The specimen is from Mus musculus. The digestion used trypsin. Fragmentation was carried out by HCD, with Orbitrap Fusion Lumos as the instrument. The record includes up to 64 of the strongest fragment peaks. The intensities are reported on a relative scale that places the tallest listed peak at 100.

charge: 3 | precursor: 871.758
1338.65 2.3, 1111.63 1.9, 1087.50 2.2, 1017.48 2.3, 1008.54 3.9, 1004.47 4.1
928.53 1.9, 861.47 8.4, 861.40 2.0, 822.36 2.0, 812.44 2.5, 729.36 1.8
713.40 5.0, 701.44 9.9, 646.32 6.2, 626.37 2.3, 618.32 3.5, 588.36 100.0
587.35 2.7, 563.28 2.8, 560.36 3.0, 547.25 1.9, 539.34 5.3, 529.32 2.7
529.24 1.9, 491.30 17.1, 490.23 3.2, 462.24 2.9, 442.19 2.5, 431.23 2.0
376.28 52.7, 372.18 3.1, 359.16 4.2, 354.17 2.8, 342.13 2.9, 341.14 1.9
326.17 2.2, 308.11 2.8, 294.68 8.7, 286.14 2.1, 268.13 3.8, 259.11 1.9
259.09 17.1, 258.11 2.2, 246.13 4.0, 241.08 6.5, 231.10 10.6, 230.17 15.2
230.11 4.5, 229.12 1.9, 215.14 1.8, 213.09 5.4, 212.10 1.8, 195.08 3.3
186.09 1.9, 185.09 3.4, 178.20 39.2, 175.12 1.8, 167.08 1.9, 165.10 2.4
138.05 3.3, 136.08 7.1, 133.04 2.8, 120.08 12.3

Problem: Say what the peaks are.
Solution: 376.28 is y1, 491.30 is y2, 588.36 is y3, 294.68 is y3 2+, 701.44 is y4, 861.47 is y5, 1008.54 is y6, 259.09 is b2, 372.18 is b3, 861.40 is b8, 1017.48 is b10, 241.08 is b2-H2O, 354.17 is b3-H2O, 231.10 is a2, 167.08 is internal PS-H2O, 185.09 is internal PS, 212.10 is internal TQ-H2O, 213.09 is internal PD, 230.11 is internal TQ, 258.11 is internal QE, 268.13 is internal PST-H2O, 286.14 is internal PST, 308.11 is internal FC[Carbamidomethyl], 326.17 is internal IPD, 341.14 is internal TQE-H2O, 359.16 is internal TQE, 490.23 is internal PSTGF, 547.25 is internal PSTGFG, 120.08 is imm(F), 133.04 is imm(C(cam)), 230.17 is whole tag

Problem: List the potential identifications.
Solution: EELPSTGFGVTQETEFC[Carbamidomethyl]IPDK[TMT6plex], 99%